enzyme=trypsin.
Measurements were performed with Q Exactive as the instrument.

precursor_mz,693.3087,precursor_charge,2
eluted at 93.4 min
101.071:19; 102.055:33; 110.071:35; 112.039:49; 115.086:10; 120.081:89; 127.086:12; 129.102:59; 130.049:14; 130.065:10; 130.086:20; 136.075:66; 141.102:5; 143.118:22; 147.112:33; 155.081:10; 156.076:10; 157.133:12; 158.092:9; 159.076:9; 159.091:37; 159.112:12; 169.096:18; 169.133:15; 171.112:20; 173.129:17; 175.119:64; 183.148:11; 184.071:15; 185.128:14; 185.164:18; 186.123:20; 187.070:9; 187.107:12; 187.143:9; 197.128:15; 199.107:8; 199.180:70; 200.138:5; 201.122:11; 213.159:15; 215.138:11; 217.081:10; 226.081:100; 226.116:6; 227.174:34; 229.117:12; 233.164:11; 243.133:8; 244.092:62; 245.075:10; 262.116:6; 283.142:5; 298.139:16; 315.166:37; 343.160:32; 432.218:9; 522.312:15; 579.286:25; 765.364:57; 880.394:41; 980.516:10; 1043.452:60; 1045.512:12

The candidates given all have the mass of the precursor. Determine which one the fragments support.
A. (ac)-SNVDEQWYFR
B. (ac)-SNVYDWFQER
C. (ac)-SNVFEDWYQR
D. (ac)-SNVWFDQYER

Answer: B, (ac)-SNVYDWFQER. Number of matched b and y ions: 5 for A, 9 for B, 5 for C and 5 for D.

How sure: 0.99
Fragment annotation: 175.119 is y1; 432.218 is y3; 579.286 is y4; 765.364 is y5; 880.394 is y6; 1043.452 is y7; 130.049 is b1; 244.092 is b2; 343.160 is b3; 158.092 is y1-NH3; 226.081 is b2-H2O; 102.055 is a1; 315.166 is a3; 101.071 is Imm-Q; 120.081 is Imm-F; 136.075 is Imm-Y; 159.091 is Imm-W